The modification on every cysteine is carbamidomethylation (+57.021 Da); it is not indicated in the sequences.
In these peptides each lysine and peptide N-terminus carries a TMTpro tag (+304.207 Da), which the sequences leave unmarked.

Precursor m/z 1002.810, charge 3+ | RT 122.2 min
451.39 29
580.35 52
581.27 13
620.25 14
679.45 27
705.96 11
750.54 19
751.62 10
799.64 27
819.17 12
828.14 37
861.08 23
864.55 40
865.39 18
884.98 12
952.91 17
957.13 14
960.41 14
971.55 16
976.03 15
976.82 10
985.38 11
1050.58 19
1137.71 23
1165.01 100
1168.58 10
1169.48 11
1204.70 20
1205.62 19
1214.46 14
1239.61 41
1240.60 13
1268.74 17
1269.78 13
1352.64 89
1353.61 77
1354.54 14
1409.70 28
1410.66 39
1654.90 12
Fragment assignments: 451.39 is y1 +K | 679.45 is y3 +VE | 750.54 is y4 +A | 864.55 is y5 +N | 1050.58 is y6 +W | 1137.71 is y7 +S | 1268.74 is y8 +M | 799.64 is y11++ +PTM | 1654.90 is y12 +G | 828.14 is y12++ | 1168.58 is b7 | 1239.61 is b8 +A | 1352.64 is b9 +L | 1409.70 is b10 +G | 819.17 is y12-H2O++ | 861.08 is b13-H2O++ | 580.35 is b2 or y2 | 1214.46 is y19++ or b19++ | 751.62 is y4 13C | 865.39 is y5 13C | 1240.60 is b8 13C | 1269.78 is y8 13C | 1353.61 is b9 13C
What it could be:
- DCQESDEALGPTMMSWNAVEK (secure, 99%)
Elemental formula: C114[13C]14H202N28[15N]4O44S3
Theoretical neutral mass: 3005.4066 Da
Matched intensity: 65%
Bonds covered: 11 of 20
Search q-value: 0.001
Source protein: Serine/threonine-protein kinase greatwall (MASTL, Q96GX5)
Precursor neutral mass: 3005.408 Da

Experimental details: Biological source: Homo sapiens. HEK293T lysate mixed with EGTA, CaCl2, MgCl2 or both, heated 42-62 °C, soluble fraction collected; reduced, alkylated, SP3 cleanup, LysC/trypsin digestion, TMTpro labelling, fractionation; Orbitrap Eclipse LC-MS/MS. Conditions of this sample: strain: HEK293T; material: cell lysate, soluble fraction after heating; treatment: thermal gradient 42-62 °C (PISA); fraction: 2. Digestion of the proteins employed trypsin. Instrument used: Orbitrap Eclipse. Fragmentation used: CID. Low-resolution MS/MS; allow 0.5 m/z on fragment masses.